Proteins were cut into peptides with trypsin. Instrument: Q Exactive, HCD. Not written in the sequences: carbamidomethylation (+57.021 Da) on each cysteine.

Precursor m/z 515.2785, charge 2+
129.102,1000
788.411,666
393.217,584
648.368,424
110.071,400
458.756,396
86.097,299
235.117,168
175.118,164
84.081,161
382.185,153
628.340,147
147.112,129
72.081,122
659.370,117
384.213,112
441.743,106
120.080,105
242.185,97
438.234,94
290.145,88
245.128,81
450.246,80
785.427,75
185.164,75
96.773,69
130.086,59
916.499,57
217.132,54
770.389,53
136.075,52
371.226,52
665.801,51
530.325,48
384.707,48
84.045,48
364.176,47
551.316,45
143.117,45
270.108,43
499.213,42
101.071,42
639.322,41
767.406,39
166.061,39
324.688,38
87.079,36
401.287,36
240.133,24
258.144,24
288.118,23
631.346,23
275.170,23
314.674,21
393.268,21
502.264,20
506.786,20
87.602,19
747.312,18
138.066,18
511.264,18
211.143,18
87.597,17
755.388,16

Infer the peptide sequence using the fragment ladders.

Precursor (2+) at m/z 515.2785: neutral mass 1028.542 Da.

y-ion ladder, read starting at the C-terminus, from H2O plus a proton (19.018):
y1 147.112: +128.094 = K
y2 275.170: +128.058 = Q
y3 438.234: +163.064 = Y
y4 551.316: +113.082 = L/I
y5 648.368: +97.052 = P
y6 785.427: +137.059 = H
What remains between the final y ion and the whole peptide (MH+)? 244.12 = a gap (could be F + P, or L/I + M, in either order)

Reading the b ions from the N-terminus, with a proton (1.007) as the start:
b2 245.128: +244.121 = a gap (could be F + P, or L/I + M, in either order)
b3 382.185: +137.057 = H
b(n) 755.388: +373.203 = residues not identified by this step
From: last b ion; to: whole peptide (MH+ - H2O); difference: 256.15 = a gap (could be K + Q, in either order)

The steps fix <244.121>HPLYQK, where a mass stands for residues that they leave open. L stands for leucine or isoleucine, which have the same mass.

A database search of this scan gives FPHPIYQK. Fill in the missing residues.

244.121 Da is FP, whose residues add up to 244.121.
Whole peptide: calculated 1028.544 Da, measured 1028.542.

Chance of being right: 99%
Annotated peaks:
147.112 y1
275.170 y2
438.234 y3
551.316 y4
648.368 y5
324.688 y5²⁺
785.427 y6
393.217 y6²⁺
441.743 y7²⁺
245.128 b2
382.185 b3
755.388 b6
129.102 y1-H2O
130.086 y1-NH3
258.144 y2-NH3
631.346 y5-NH3
384.707 y6-NH3²⁺
364.176 b3-H2O
217.132 a2
502.264 internal PIYQ
511.264 internal HPIY
84.045 Imm-Q-NH3
84.081 Imm-K-NH3
86.097 Imm-L/I
101.071 Imm-Q
110.071 Imm-H
120.080 Imm-F
136.075 Imm-Y
Probably mixed in: IKEEELLR/2 at m/z 515.30, with y1 175.118, b2 242.185, b3 371.226, y3 401.287, y4 530.325, y5 659.370, y6 788.411